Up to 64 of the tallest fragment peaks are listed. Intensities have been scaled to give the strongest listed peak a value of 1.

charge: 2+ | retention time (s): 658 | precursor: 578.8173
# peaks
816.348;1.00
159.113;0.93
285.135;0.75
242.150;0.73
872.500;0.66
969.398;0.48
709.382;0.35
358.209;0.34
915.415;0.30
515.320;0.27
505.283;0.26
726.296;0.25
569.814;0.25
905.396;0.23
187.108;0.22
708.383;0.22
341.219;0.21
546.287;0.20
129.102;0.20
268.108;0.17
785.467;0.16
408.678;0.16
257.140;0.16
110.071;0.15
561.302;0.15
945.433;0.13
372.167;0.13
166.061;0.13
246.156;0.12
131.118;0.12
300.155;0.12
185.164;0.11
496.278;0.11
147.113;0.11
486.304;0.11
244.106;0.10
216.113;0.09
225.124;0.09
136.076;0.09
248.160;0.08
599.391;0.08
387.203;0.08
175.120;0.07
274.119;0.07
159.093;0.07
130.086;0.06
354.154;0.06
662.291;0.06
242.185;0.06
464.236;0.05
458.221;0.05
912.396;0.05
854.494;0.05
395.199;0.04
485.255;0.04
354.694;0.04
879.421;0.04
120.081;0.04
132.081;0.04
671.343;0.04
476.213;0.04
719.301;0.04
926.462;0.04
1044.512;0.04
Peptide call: FHSWLKPGGK [0.99]
Molecular formula: C56H81N15O12
Bonds covered: 7 of 9
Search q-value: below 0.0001
Neutral mass: 1155.620 Da
Residues whose order the peaks leave open: P7-G9
Fragment assignments: 110.071 [H immonium]; 120.081 [F immonium]; 129.102 [y1-18]; 130.086 [y1-17]; 147.113 [y1]; 159.093 [W immonium]; 187.108 [y2-17]; 257.140 [a2]; 285.135 [b2]; 354.154 [b3-18]; 358.209 [y4]; 372.167 [b3]; 387.203 [internal SWL]; 486.304 [y5]; 496.278 [y9-18^2+]; 505.283 [y9^2+]; 569.814 [precursor-18^2+]; 599.391 [y6]; 785.467 [y7]; 854.494 [y8-18]; 872.500 [y8]

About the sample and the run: The specimen is from Scophthalmus maximus. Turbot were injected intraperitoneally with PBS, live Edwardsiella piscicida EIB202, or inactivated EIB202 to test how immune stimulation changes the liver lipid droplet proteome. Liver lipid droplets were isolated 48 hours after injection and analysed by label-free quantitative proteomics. Recorded for this sample: material: liver lipid droplets; time: 48 hours post-injection; treatment: PBS injection (control). Enzyme used for proteolysis: trypsin. Instrument: Q Exactive HF; fragmentation: HCD.